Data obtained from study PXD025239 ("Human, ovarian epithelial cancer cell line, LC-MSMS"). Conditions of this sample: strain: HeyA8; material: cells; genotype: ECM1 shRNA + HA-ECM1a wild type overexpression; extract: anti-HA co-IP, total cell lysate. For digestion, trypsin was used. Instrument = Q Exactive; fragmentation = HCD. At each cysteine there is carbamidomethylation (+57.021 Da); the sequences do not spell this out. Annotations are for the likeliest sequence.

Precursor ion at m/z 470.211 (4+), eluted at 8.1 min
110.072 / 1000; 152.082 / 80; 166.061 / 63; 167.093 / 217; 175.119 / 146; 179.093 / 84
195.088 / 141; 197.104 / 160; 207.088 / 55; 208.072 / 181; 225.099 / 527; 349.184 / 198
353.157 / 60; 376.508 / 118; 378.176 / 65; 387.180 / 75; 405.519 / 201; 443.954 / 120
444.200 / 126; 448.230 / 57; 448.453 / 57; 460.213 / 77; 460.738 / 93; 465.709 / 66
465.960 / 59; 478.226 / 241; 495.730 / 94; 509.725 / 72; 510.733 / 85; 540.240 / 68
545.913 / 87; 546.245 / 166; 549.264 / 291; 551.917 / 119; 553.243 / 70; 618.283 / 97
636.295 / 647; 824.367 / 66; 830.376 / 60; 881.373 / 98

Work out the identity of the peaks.
y1 +R	175.119
y3 +SS	349.184
y4 +E	478.226
y5 +A	549.264
y6 +S	636.295
y7++ +H	387.180
y8 +G	830.376
y15+++	551.917
y16++++ +H	448.453
b2 +SH	225.099
b3 +Q	353.157
b7	824.367
b10++ +SHG	553.243
y4-H2O	460.213
y6-H2O	618.283
y7-H2O++	378.176
b2-H2O	207.088
a2	197.104
parent-H2O++++	465.709
parent-NH3++++	465.960
internal-HG-CO	167.093
internal-HG	195.088
Imm-H	110.072

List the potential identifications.
SHQEDRASHGHSAESSR
Confidence: 99%
Not ruled out: nothing close